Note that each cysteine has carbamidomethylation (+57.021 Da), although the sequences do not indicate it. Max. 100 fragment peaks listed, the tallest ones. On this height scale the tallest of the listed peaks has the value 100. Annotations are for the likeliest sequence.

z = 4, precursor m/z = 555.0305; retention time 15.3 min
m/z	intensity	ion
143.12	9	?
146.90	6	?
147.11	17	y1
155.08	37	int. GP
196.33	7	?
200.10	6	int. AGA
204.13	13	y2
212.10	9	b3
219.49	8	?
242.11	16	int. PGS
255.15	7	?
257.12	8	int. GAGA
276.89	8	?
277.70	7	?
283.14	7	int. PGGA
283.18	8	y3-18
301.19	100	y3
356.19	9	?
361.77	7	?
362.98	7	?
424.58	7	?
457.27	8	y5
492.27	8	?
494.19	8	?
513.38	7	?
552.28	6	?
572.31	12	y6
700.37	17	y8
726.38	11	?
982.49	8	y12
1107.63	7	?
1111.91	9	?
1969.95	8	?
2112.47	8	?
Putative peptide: GGPGSPGPKGEKGEPGGAGADGVPGK
Est. probability: 90%
PTMs: none
Formula: C93H149N29O34
Theoretical neutral mass: 2216.0822 Da
Precursor error: +4.8 ppm
Matched intensity: 63%
Bond coverage: 8 of 25
Order taken from the database: G1-P3, G4-E14, P15-A18, G19-A20, G22-V23

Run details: The sample material stems from Mus musculus. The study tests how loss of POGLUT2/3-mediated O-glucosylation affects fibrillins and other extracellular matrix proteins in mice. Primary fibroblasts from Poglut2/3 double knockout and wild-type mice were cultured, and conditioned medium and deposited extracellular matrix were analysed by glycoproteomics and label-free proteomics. Conditioned serum-free medium (acetone precipitated) or decellularized ECM (urea scraped); reduced with TCEP, alkylated with iodoacetamide, trypsin digested, C18 ZipTip desalted; nanoLC C18 90 min gradient, Q Exactive Plus, positive mode, top-10 HCD DDA. Digestion protease: trypsin. Precursors were fragmented using HCD.